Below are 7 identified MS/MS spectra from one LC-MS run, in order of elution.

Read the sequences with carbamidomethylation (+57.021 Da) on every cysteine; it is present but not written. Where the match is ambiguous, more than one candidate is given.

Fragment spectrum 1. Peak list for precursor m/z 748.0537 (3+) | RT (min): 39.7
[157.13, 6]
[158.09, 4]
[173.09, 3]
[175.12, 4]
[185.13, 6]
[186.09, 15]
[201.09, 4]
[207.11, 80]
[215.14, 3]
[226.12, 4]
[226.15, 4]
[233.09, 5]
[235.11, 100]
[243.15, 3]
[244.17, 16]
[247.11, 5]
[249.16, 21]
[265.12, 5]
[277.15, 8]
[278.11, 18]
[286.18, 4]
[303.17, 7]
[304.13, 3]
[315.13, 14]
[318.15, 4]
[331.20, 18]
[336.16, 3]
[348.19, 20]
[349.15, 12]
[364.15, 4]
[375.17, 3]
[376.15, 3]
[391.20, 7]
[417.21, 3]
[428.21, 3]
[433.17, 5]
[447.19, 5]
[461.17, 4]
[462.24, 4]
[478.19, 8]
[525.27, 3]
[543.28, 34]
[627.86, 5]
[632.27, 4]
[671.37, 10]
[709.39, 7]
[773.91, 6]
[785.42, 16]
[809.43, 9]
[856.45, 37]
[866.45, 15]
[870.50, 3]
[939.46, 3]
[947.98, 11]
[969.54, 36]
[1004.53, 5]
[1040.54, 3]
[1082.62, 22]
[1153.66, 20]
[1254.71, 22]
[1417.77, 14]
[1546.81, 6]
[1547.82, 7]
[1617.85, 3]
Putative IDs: {"YALYNAEYTALLANKPDSPK": 0.99}
Ion assignments: 235.11 is b2 | 207.11 is a2 | 856.45 is y8 | 969.54 is y9 | 543.28 is y5 | 1254.71 is y12 | 1082.62 is y10 | 249.16 is internal LY-CO | 348.19 is b3 | 1153.66 is y11 | 331.20 is y3 | 278.11 is internal YN | 244.17 is y2 | 785.42 is y7 | 186.09 is internal NA | 866.45 is y16++ | 1417.77 is y13 | 315.13 is internal NAE | 349.15 is internal YNA | 947.98 is y17++ | 671.37 is y6 | 809.43 is y15++ | 277.15 is internal LY | 478.19 is internal YNAE | 391.20 is internal LYN | 1547.82 is y14 isotope | 709.39 is y13++ | 773.91 is y14++ | 1546.81 is y14 | 157.13 is internal AL-CO | 185.13 is internal AL | 1004.53 is y18++ | 265.12 is internal YT | 247.11 is internal YT-H2O | 627.86 is y12++ | 158.09 is internal NA-CO | 201.09 is internal AE | 318.15 is internal YTA-H2O | 286.18 is internal TAL | 226.15 is y2-H2O | 462.24 is internal ALYN | 364.15 is internal AEY | 243.15 is internal NK | 1617.85 is y15 | 336.16 is internal YTA | 939.46 is y17-NH3++ | 428.21 is y4-H2O | 525.27 is y5-H2O | 173.09 is internal TA

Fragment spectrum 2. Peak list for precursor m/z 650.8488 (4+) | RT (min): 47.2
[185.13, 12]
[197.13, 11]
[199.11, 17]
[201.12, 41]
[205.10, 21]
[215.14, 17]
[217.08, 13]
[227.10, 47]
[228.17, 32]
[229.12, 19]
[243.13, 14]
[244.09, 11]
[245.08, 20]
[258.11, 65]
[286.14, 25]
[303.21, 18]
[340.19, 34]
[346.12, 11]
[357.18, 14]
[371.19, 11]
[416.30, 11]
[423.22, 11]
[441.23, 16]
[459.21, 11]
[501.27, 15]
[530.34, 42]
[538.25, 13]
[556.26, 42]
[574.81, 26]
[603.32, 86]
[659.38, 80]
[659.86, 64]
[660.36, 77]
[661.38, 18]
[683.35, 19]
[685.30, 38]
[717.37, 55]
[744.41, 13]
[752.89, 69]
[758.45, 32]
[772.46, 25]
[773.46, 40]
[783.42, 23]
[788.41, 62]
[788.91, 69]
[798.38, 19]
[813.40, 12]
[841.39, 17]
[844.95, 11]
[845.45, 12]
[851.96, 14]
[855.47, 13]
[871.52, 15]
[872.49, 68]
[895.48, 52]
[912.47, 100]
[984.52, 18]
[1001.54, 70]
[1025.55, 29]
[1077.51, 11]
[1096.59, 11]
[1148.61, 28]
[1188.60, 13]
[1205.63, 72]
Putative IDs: {"VKPELTDELAADLGFENVENLRK": 0.99}
Ion assignments: 912.47 is b8 | 603.32 is y10++ | 659.38 is y5 | 660.36 is y11++ isotope | 1205.63 is y10 | 1001.54 is y8 | 788.91 is y14++ isotope | 752.89 is y13++ | 872.49 is y7 | 258.11 is internal AAD | 659.86 is y11++ | 788.41 is y14++ | 717.37 is y12++ | 227.10 is internal PE | 556.26 is internal PELTD | 530.34 is y4 | 201.12 is internal DL-CO | 685.30 is internal PELTDE | 340.19 is internal PEL | 228.17 is b2 | 758.45 is y6 | 1025.55 is b9 | 1148.61 is y9 | 574.81 is y9++ | 286.14 is internal DLG | 783.42 is b7 | 205.10 is internal GF | 245.08 is internal DE | 229.12 is internal DL | 303.21 is y2 | 984.52 is y8-NH3 | 199.11 is internal PE-CO | 215.14 is internal LT | 441.23 is internal PELT | 501.27 is y8++ | 243.13 is internal EL | 357.18 is internal ENL | 1188.60 is y10-NH3 | 217.08 is internal TD | 855.47 is y7-NH3 | 845.45 is y15++ isotope | 185.13 is internal LA | 197.13 is internal LT-H2O | 416.30 is y3 | 459.21 is internal ELTD | 244.09 is internal EN | 371.19 is internal LAAD | 1096.59 is b10 | 346.12 is internal TDE | 844.95 is y15++

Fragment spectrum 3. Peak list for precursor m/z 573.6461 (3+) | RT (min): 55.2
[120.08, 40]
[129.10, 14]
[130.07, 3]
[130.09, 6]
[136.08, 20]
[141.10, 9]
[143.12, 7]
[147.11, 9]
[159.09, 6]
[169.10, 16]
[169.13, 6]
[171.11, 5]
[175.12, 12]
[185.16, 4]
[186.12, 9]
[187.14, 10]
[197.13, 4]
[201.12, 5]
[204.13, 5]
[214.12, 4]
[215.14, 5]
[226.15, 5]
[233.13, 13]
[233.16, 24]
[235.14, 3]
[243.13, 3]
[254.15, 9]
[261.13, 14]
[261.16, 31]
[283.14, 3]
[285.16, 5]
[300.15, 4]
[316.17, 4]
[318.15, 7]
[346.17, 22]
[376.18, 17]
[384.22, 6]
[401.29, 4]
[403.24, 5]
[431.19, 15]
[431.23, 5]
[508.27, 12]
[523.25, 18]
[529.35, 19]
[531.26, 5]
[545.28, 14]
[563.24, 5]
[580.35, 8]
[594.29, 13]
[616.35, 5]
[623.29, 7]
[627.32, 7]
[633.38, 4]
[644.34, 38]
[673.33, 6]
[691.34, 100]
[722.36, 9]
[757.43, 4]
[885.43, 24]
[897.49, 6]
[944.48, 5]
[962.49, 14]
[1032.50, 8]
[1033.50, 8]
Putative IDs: {"M[+15.9949]LGINVIGTIPAFDGGK": 0.99}
Ion assignments: 691.34 is y7 | 120.08 is imm F | 644.34 is b6 | 261.16 is y3 | 346.17 is y7++ | 523.25 is y5 | 376.18 is y4 | 169.10 is internal PA | 431.19 is internal PAFD | 545.28 is b5 | 261.13 is b2 | 129.10 is y1-H2O | 962.49 is y10 | 594.29 is y6 | 233.13 is a2 | 187.14 is internal TI-CO | 186.12 is y2-H2O | 141.10 is internal PA-CO | 254.15 is b3-CH4SO | 147.11 is y1 | 580.35 is b6-CH4SO | 318.15 is b3 | 143.12 is internal LG-CO | 627.32 is b6-NH3 | 673.33 is y7-H2O | 384.22 is internal GINV | 130.09 is y1-NH3 | 897.49 is b9-H2O | 171.11 is internal LG | 944.48 is y10-H2O | 431.23 is b4 | 403.24 is a4 | 616.35 is a6 | 215.14 is internal TI | 285.16 is internal GIN | 204.13 is y2 | 214.12 is internal NV | 316.17 is internal PAF | 197.13 is b2-CH4SO | 757.43 is b7

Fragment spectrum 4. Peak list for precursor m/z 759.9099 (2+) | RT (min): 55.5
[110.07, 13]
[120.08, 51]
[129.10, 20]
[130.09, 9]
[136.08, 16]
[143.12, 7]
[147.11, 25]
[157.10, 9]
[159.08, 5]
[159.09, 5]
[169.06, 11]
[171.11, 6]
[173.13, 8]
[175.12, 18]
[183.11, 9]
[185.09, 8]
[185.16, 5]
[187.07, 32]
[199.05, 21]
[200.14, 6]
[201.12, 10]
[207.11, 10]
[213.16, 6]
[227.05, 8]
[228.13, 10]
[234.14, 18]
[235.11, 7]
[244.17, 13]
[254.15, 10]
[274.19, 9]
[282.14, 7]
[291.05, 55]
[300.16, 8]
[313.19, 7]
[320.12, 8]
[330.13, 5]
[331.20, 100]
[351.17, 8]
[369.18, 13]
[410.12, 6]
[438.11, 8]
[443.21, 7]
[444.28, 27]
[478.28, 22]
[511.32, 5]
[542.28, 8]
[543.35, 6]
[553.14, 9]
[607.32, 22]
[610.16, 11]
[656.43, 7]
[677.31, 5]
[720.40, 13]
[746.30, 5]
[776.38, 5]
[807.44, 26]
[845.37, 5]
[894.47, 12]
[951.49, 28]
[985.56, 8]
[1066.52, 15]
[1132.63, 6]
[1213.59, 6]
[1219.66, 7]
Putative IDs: {"EGLSFDDVLVIPSK": 0.99}
Ion assignments: 331.20 is y3 | 120.08 is imm F | 187.07 is b2 | 444.28 is y4 | 147.11 is y1 | 129.10 is y1-H2O | 234.14 is y2 | 369.18 is b4-H2O | 169.06 is b2-H2O | 201.12 is internal LS | 207.11 is internal SF-CO | 130.09 is y1-NH3 | 183.11 is internal LS-H2O | 157.10 is internal PS-CO | 985.56 is y9 | 173.13 is internal LS-CO | 185.09 is internal PS | 300.16 is b3 | 235.11 is internal SF | 1219.66 is y11 | 443.21 is internal DDVL | 313.19 is y3-H2O | 656.43 is y6 | 282.14 is b3-H2O | 143.12 is internal GL-CO | 213.16 is internal VL | 1132.63 is y10 | 171.11 is internal GL | 543.35 is y5 | 159.08 is a2 | 746.30 is b7-H2O | 185.16 is internal VL-CO | 330.13 is internal DDV | 845.37 is b8-H2O

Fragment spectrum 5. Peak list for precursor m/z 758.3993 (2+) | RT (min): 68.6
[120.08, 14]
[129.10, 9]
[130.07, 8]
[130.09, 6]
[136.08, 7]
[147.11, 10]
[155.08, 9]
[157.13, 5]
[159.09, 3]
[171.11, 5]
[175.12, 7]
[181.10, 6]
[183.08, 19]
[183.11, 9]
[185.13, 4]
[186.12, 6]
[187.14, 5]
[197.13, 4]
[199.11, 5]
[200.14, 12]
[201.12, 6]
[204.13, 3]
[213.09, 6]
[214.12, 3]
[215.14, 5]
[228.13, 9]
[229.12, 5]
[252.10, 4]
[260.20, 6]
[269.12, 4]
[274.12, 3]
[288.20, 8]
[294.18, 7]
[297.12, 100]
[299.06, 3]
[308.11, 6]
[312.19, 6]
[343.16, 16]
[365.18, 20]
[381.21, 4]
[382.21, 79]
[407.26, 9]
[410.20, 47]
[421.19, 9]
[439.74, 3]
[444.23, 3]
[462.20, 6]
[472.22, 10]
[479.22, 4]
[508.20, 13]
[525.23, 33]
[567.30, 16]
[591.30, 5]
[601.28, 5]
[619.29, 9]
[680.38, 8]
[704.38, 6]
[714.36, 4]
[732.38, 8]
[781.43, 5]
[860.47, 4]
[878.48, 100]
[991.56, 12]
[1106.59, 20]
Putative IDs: {"[-17.0265]-QANIDIPTLCFLK": 0.99}
Ion assignments: 297.12 is b3 | 878.48 is y7 | 382.21 is y6-H2O++ | 410.20 is b4 | 525.23 is b5 | 1106.59 is y9 | 183.08 is b2 | 343.16 is internal NID | 567.30 is y4 | 120.08 is imm F | 508.20 is b5-NH3 | 991.56 is y8 | 200.14 is internal NI-CO | 147.11 is y1 | 472.22 is internal PTLC | 619.29 is internal PTLCF | 228.13 is internal NI | 407.26 is y3 | 129.10 is y1-H2O | 155.08 is a2 | 421.19 is internal LCF | 732.38 is internal PTLCFL | 680.38 is y5 | 294.18 is internal IPT-H2O | 312.19 is internal IPT | 260.20 is y2 | 308.11 is internal CF | 181.10 is internal PT-H2O | 201.12 is internal ID-CO | 130.09 is y1-NH3 | 199.11 is internal PT | 781.43 is y6 | 171.11 is internal PT-CO | 229.12 is internal ID | 215.14 is internal TL | 187.14 is internal TL-CO | 197.13 is internal TL-H2O | 860.47 is y7-H2O | 269.12 is a3 | 274.12 is internal LC | 439.74 is y7++

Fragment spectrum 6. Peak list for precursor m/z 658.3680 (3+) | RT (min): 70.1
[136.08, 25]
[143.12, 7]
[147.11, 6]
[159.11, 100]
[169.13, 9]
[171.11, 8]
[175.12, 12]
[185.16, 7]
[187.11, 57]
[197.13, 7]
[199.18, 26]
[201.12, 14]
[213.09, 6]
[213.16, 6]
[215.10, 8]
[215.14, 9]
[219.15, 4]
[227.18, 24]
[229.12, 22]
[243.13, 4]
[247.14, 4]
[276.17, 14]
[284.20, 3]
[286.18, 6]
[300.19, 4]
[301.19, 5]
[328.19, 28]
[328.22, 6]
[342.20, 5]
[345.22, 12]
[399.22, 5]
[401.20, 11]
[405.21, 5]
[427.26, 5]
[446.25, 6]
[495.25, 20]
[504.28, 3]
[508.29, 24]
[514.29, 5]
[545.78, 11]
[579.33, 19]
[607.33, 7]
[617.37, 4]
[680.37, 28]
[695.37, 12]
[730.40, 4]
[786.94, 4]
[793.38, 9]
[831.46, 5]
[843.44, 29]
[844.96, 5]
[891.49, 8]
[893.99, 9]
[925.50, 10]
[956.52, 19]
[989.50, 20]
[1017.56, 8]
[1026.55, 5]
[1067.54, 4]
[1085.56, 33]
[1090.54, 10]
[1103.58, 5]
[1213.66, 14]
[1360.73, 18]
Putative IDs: {"SVVDIVFKELYTAYGLR": 0.99}
Ion assignments: 159.11 is a2 | 187.11 is b2 | 1085.56 is y9 | 843.44 is y7 | 328.19 is internal VDI | 680.37 is y6 | 136.08 is imm Y | 508.29 is y4 | 229.12 is internal DI | 956.52 is y8 | 579.33 is y5 | 1360.73 is y11 | 1213.66 is y10 | 201.12 is internal DI-CO | 276.17 is internal FK | 175.12 is y1 | 345.22 is y3 | 401.20 is b4 | 893.99 is y15++ | 215.14 is internal EL-CO | 1017.56 is b9 | 171.11 is internal GL | 215.10 is internal VD | 607.33 is y10++ | 143.12 is internal GL-CO | 185.16 is internal IV-CO | 286.18 is b3 | 213.16 is internal IV | 427.26 is internal VVDI | 514.29 is b5 | 405.21 is internal FKE | 219.15 is internal VF-CO | 730.40 is y12++ | 243.13 is internal EL | 786.94 is y13++ | 247.14 is internal VF | 1067.54 is y9-H2O | 504.28 is internal VFKE
Likely also present: LITPVAM[+15.9949]EEGLK [z=2] - 147.11 is y1 | 227.18 is b2 | 328.22 is b3 | 793.38 is y7 | 989.50 is y9 | 1090.54 is y10

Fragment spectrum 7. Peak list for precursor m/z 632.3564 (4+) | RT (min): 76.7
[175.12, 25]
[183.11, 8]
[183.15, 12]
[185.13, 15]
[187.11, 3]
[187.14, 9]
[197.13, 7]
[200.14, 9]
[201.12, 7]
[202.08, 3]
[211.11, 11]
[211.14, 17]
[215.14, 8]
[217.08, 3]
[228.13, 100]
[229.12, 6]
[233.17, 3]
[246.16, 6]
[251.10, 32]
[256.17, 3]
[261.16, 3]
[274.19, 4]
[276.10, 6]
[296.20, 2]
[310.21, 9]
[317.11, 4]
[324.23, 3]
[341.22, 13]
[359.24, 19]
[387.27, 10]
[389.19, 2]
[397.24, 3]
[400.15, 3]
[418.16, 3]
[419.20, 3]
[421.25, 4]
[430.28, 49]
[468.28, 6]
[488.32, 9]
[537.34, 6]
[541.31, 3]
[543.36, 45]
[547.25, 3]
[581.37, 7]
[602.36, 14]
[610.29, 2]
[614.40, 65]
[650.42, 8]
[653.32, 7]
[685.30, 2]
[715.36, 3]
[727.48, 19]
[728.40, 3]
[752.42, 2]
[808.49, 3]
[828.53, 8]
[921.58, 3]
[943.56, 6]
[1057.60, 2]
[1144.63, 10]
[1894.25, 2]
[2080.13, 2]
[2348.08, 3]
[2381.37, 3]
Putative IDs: {"LNIPIVSAIM[+15.9949]QSVSNDTLAIALAR": 0.98}
Ion assignments: 228.13 is b2 | 614.40 is y6 | 430.28 is y4 | 543.36 is y5 | 175.12 is y1 | 359.24 is y3 | 727.48 is y7 | 211.14 is internal IP | 185.13 is internal AI | 341.22 is b3 | 183.15 is internal IP-CO | 211.11 is b2-NH3 | 1144.63 is y11 | 310.21 is internal PIV | 187.14 is internal TL-CO | 200.14 is a2 | 828.53 is y8 | 215.14 is internal TL | 650.42 is b6 | 581.37 is internal PIVSAI | 197.13 is internal TL-H2O | 246.16 is y2 | 943.56 is y9 | 276.10 is internal M[+15.9949]Q | 468.28 is internal PIVSA | 421.25 is b4-NH3 | 317.11 is internal SND | 419.20 is internal SAIM[+15.9949] | 202.08 is internal SN | 256.17 is internal AIA | 418.16 is internal SNDT | 187.11 is internal VS | 217.08 is internal DT | 397.24 is internal PIVS | 921.58 is b9 | 324.23 is internal IPI | 808.49 is b8 | 1057.60 is y10 | 389.19 is internal IM[+15.9949]Q

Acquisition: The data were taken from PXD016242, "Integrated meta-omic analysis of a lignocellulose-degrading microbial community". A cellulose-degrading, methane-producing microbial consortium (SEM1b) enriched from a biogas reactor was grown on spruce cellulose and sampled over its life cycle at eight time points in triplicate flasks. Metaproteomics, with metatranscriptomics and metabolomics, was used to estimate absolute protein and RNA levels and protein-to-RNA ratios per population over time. Sample details: organism: SEM1b microbial consortium (Ruminiclostridium thermocellum, Coprothermobacter proteolyticus, Methanothermobacter thermautotrophicus and others); material: cells from culture; medium: spruce cellulose medium; time: 23 h. Proteins were cut into peptides with trypsin. Fragmentation was carried out by HCD, with Q Exactive as the instrument.